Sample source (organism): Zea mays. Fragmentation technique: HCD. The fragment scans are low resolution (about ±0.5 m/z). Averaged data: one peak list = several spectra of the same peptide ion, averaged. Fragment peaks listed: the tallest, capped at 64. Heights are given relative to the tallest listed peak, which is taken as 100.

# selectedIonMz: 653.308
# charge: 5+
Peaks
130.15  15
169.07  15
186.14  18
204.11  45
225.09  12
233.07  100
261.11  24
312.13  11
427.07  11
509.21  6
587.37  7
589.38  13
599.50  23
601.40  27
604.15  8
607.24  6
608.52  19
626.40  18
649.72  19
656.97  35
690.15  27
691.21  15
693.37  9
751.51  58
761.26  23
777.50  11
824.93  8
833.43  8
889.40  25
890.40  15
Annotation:
- y2 +GK, 204.11
- y8, 761.26
- y10 +GA, 889.40
- y14^2+, 599.50
- y15^2+ +N(deam), 656.97
- y18^2+ +AVA, 777.50
- b2 +FI, 261.11
- b10^2+, 509.21
- y2-18, 186.14
- a2, 233.07
- parent-18^5+, 649.72
- y10 13C, 890.40
Proposed peptide: FISSHDSAATDHTGGKPAVAN(deam)GGGHGAANGTVN(deam)GK [likely, 65%]; or FISSHDSAATDHTGGKPAVANGGGHGAAN(deam)GTVN(deam)GK [long shot, 15%]; or FISSHDSAATDHTGGKPAVAN(deam)GGGHGAAN(deam)GTVNGK [long shot, 5%]
The doubt is over which residue is modified.